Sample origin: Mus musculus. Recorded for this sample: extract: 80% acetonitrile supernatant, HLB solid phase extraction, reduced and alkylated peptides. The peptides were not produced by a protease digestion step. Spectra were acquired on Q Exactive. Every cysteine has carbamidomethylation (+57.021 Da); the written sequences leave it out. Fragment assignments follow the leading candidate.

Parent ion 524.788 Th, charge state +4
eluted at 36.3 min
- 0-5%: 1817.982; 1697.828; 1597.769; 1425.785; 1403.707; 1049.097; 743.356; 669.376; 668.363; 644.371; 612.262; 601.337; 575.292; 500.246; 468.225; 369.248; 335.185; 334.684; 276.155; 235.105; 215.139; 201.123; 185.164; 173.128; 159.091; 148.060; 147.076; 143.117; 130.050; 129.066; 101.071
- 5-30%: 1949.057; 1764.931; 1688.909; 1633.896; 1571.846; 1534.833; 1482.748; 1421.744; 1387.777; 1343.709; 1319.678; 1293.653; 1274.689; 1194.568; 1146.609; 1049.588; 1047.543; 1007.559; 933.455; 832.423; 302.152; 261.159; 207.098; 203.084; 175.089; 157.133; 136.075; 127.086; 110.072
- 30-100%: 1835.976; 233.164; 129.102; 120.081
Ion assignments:
110.07,immonium H
120.08,immonium F
130.05,y1-H2O
148.06,y1
175.09,internal AM-CO
203.08,internal AM
233.16,a2
261.16,b2
276.16,y2
302.15,internal AMV
500.25,y4
743.36,y6
1194.57,y11
1293.65,y12
1421.74,y13
1534.83,y14
1633.90,y15
1764.93,y16
1817.98,y17-H2O
1835.98,y17
1949.06,b18
Top candidate: FLAMVIKVGVASHKDSHKE - very high
Explained intensity: 55% | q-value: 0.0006 | Protein match: Protein S100-A8 (S100a8, P27005) | Species: Mus musculus | Observed mass: 2095.123 Da | Residues the ladder does not order: F1-L2, G9-H13, K14-D15, S16-H17